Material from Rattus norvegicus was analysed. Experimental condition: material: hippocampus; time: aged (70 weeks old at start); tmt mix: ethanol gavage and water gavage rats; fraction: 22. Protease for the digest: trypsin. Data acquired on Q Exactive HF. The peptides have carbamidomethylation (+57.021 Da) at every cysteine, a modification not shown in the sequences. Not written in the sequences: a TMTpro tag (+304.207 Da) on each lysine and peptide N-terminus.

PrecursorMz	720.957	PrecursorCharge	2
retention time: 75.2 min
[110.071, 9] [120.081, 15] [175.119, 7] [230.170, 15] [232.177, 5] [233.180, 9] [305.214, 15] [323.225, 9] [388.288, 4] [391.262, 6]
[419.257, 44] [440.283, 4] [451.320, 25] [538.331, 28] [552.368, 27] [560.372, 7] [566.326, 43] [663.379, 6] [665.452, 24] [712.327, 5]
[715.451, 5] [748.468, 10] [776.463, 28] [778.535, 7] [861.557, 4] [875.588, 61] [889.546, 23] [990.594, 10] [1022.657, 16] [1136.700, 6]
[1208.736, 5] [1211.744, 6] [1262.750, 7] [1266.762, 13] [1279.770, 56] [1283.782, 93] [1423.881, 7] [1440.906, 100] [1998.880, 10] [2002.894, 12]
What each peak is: y1+ = 451.32, y2+ = 552.37, y3+ = 665.45, y4+ = 778.54, y5+ = 875.59, y6+ = 1022.66, b1+ = 419.26, b2+ = 566.33, b3+ = 663.38, b4+ = 776.46, b5+ = 889.55, b6+ = 990.59, a1+ = 391.26, a2+ = 538.33, a4+ = 748.47, a5+ = 861.56, precursor+ = 1440.91, imm(F) = 120.08, whole tag = 305.21
Possible identities:
1. NFPLLTK	very strong
Elemental formula: C56[13C]14H115N11[15N]4O16
Cleavages seen: 6 of 6
Protein: Tryptophan 5-hydroxylase 2 (Tph2, Q8CGU9)
Measured neutral mass: 1439.899 Da
Order taken from the database: none